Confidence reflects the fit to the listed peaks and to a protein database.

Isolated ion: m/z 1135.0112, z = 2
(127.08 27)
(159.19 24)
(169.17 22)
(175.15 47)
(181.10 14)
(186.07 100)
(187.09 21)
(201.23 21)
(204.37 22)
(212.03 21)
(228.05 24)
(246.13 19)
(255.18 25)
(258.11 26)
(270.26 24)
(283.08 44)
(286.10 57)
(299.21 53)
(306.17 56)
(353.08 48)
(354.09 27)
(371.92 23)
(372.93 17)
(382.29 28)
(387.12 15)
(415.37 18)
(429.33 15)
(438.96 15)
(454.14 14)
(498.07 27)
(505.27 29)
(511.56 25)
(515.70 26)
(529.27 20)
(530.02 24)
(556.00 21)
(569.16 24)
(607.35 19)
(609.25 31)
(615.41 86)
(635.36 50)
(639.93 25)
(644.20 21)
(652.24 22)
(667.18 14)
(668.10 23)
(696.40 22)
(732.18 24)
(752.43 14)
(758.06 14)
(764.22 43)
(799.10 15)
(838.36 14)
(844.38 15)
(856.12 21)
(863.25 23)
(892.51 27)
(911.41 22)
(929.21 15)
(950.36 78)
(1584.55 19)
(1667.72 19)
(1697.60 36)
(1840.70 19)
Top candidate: GQLSADIC[+57.0215]METIGEEISEMR
Conf.: probable, 90%
Monoisotopic mass: 2268.0072 Da; Mass error: +0.3 ppm; Matched intensity: 31%; Bond coverage: 9 of 19; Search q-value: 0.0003; Order not fixed by the main ion series: G1-Q2, S4-D6, C8-I12, G13-E14, I16-E18
Fragment annotation: 175.15 -> y1 | 306.17 -> y2 | 635.36 -> y5 | 764.22 -> y6 | 950.36 -> y8 | 1584.55 -> y13 | 1697.60 -> y14 | 186.07 -> b2 | 299.21 -> b3 | 505.27 -> y4-NH3 | 169.17 -> b2-NH3 | 429.33 -> a5

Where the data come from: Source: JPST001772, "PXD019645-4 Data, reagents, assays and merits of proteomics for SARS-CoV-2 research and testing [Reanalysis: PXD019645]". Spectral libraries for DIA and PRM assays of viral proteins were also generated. The peptides result from digestion with trypsin. What were the spectra measured on? Orbitrap Fusion Lumos. The fragment scans are low resolution (about ±0.5 m/z).